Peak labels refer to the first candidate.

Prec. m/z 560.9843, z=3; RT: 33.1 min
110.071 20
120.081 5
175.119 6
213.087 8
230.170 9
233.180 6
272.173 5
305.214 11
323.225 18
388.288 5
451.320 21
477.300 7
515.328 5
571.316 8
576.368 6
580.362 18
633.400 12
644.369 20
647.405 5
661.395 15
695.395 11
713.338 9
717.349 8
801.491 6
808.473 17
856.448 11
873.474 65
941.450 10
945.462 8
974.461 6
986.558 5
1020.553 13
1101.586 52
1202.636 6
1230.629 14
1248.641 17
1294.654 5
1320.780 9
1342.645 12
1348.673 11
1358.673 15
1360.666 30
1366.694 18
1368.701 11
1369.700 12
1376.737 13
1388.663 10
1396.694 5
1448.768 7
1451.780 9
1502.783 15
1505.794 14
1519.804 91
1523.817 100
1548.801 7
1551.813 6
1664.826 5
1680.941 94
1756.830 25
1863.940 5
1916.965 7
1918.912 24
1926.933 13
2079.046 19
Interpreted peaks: 451.320 y1; 580.362 y2; 695.395 y3; 808.473 y4; 1020.553 y6; 661.395 b3; 873.474 b5; 986.558 b6; 1101.586 b7; 1230.629 b8; 515.328 b2-17; 644.369 b3-17; 856.448 b5-17; 633.400 a3; 1202.636 a8; 1680.941 prec; 305.214 cleaved tag
Likeliest peptide: (+304.21)-RAEPDLDEK(+304.21)
How sure: high
Other candidates: n/a
PTMs: a TMTpro tag on the N-terminus and a TMTpro tag on K9; Elemental formula: C60[13C]14H123N15[15N]4O24; Calculated monoisotopic mass: 1679.9339 Da; Mass error: -1.7 ppm; Matched intensity: 37%; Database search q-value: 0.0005; Neutral mass: 1679.931 Da; Order not fixed by the main ion series: R1-E3, P4-D5

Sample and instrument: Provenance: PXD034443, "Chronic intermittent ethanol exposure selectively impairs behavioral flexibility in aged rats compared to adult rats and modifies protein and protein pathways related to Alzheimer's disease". Taxonomy: Rattus norvegicus. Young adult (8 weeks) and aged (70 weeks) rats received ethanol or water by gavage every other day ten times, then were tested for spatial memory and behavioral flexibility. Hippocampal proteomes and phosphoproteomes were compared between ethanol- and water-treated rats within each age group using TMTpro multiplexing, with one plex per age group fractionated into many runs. Experimental condition: material: hippocampus; time: aged (70 weeks old at start); tmt mix: ethanol gavage and water gavage rats; fraction: 14. Digestion: trypsin. Measured on Q Exactive HF.